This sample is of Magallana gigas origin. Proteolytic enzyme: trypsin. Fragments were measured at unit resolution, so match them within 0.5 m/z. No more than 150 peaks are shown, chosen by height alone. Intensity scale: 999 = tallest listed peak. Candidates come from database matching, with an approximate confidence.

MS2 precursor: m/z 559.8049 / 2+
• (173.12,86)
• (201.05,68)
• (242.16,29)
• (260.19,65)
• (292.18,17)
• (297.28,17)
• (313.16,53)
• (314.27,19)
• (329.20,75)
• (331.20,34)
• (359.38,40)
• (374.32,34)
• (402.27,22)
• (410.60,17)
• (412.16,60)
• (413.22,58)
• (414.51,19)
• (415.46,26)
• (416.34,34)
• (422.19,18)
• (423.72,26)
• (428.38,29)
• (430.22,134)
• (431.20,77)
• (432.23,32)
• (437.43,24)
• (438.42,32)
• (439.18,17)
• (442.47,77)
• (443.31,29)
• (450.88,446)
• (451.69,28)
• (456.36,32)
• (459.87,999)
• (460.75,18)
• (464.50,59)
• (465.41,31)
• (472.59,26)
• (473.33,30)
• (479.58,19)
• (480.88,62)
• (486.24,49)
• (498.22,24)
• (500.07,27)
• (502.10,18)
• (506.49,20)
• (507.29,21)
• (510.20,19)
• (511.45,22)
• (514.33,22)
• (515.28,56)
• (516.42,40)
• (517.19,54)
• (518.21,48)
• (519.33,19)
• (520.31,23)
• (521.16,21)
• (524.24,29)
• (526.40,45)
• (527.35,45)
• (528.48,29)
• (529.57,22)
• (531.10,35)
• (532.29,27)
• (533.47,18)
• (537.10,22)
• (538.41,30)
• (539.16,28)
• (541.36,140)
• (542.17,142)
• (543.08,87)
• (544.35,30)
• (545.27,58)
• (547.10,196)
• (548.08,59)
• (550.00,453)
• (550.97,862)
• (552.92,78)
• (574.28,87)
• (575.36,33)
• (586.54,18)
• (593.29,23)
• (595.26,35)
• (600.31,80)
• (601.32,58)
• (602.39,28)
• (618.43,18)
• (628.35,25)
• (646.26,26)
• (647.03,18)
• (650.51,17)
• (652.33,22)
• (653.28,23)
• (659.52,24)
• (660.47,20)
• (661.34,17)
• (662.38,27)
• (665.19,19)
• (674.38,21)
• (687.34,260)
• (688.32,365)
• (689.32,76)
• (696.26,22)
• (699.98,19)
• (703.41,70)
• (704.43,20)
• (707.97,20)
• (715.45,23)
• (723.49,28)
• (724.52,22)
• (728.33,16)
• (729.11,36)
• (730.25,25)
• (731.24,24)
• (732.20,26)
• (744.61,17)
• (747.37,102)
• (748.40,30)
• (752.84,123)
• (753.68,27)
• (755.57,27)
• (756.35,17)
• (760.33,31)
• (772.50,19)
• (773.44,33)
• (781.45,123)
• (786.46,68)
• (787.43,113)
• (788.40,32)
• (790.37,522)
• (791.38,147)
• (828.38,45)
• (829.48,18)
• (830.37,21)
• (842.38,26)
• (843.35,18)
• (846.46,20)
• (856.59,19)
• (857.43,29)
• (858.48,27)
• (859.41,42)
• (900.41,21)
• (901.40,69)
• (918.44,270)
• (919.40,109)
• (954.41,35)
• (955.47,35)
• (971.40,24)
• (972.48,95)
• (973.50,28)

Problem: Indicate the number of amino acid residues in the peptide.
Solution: 10 residues long.

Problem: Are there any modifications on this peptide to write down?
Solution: The answer is no.

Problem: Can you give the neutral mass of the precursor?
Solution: (m/z − 1.00728) × 2 = 1117.595 Da.

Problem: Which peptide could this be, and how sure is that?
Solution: SLQSENTVLK
Posterior probability: 99%

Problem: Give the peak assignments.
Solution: 459.87 (y8++); 550.97 (prec-H2O++); 790.37 (y7); 450.88 (y8-H2O++); 918.44 (y8); 791.38 (y7 iso1); 919.40 (y8 iso1); 972.48 (b9); 574.28 (y5); 173.12 (a2); 329.20 (b3); 703.41 (y6); 901.40 (y8-NH3); 201.05 (b2); 260.19 (y2); 545.27 (b5); 859.41 (b8); 955.47 (b9-NH3); 954.41 (b9-H2O); 575.36 (y5 iso1); 760.33 (b7); 242.16 (y2-H2O); 973.50 (b9 iso1); 842.38 (b8-NH3); 900.41 (y8-H2O); 704.43 (y6 iso1); 843.35 (b8-NH3 iso1)

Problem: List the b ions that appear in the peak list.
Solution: b2, b3, b5, b7, b8 and b9.

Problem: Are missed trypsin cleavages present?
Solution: No missed cleavages.

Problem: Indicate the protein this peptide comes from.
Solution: Homeobox protein cut-like (CGI_10022123, K1QXI0), residues 413 to 422 (other genes whose proteins hold it: 8).